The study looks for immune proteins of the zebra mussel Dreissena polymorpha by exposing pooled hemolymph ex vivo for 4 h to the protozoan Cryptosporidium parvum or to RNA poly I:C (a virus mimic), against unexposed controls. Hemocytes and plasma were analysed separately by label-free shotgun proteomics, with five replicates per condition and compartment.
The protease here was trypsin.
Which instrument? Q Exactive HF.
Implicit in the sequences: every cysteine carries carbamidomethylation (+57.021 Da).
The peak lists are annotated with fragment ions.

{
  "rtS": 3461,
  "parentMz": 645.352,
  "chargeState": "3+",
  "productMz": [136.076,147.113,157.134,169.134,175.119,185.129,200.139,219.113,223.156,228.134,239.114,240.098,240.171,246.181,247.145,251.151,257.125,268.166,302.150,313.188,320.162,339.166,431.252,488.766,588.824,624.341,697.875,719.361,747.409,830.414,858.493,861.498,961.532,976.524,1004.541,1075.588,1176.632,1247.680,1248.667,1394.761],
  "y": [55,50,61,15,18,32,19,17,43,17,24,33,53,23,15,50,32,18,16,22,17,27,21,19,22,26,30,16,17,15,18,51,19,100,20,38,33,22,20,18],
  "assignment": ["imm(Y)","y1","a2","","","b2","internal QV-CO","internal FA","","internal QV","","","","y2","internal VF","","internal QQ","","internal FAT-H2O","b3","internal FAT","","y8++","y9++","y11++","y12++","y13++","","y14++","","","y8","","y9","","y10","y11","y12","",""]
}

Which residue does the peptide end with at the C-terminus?
K = lysine.

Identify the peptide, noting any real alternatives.
ALQQVFATVN[Deamidated]GARPYAVK - almost certain